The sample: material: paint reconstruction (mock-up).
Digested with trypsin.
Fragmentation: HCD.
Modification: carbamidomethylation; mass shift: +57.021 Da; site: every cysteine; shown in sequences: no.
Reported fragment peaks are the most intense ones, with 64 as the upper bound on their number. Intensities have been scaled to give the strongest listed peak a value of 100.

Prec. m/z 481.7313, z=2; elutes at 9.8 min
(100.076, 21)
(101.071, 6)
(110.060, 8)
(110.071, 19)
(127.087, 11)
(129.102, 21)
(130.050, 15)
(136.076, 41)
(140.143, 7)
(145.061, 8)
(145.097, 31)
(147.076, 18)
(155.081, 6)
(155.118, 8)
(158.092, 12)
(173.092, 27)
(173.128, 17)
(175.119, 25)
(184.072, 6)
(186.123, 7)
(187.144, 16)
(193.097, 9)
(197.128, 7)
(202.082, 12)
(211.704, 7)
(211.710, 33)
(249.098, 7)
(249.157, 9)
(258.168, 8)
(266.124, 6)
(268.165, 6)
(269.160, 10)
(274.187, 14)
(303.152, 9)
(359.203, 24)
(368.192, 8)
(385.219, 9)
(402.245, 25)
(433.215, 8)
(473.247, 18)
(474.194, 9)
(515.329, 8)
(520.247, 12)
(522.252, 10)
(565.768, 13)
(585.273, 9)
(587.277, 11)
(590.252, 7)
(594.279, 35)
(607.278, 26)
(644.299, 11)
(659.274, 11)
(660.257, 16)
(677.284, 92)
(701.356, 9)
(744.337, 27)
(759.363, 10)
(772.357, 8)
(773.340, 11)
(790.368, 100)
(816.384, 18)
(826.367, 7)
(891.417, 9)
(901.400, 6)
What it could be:
* ATISRDDGQ - 98%
PTMs: none; Elemental formula: C37H63N13O17; Error: +1.6 ppm; Precursor neutral mass: 961.448 Da; Order taken from the database: R5-D7
Ion assignments: [(101.071, "imm. Q"), (130.050, "y1-NH3"), (145.097, "a2"), (147.076, "y1"), (155.081, "b2-H2O"), (173.092, "b2"), (268.165, "b3-H2O"), (474.194, "int. SRDD"), (590.252, "y5"), (659.274, "y6-H2O"), (660.257, "y6-NH3"), (677.284, "y6"), (759.363, "b7"), (772.357, "y7-H2O"), (773.340, "y7-NH3"), (790.368, "y7"), (816.384, "b8"), (891.417, "y8")]